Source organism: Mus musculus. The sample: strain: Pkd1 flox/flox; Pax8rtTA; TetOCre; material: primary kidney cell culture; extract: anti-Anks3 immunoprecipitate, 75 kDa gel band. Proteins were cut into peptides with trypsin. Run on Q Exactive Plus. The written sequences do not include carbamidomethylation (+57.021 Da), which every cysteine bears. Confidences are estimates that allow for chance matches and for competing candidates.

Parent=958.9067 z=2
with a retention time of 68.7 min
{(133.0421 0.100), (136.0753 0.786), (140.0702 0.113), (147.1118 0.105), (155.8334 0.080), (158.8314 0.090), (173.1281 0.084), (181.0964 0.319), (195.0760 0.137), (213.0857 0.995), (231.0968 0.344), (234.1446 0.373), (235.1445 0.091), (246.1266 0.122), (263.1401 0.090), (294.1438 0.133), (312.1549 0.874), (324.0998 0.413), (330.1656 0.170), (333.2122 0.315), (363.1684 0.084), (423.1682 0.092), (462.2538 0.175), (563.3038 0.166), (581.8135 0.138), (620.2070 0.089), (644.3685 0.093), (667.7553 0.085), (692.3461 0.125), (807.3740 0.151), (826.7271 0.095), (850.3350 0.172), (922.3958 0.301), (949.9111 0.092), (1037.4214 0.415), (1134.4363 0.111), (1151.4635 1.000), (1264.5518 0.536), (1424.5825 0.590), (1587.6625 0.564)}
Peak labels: immonium C(cam) = 133.0421, immonium Y = 136.0753, y1 = 147.1118, b2-H2O = 213.0857, b2 = 231.0968, y2 = 234.1446, int(VY-CO) = 235.1445, int(VY) = 263.1401, b3-H2O = 312.1549, int(YC) = 324.0998, b3 = 330.1656, y3 = 333.2122, int(VYC) = 423.1682, y4 = 462.2538, y5 = 563.3038, y6 = 692.3461, y7 = 807.3740, y8 = 922.3958, prec-H2O^2 = 949.9111, y9 = 1037.4214, y10-NH3 = 1134.4363, y10 = 1151.4635, y11 = 1264.5518, y12 = 1424.5825, y13 = 1587.6625
Peptide: ETVYCLNDDDETEVSK (99%)
Modified residues: only the fixed ones; Monoisotopic mass: 1915.7993 Da; Precursor mass error: -0.2 ppm; Intensity explained: 83%; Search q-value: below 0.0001; From protein: X-ray repair cross-complementing protein 5 (Xrcc5, P27641); Protein positions: 292-307; Species: Mus musculus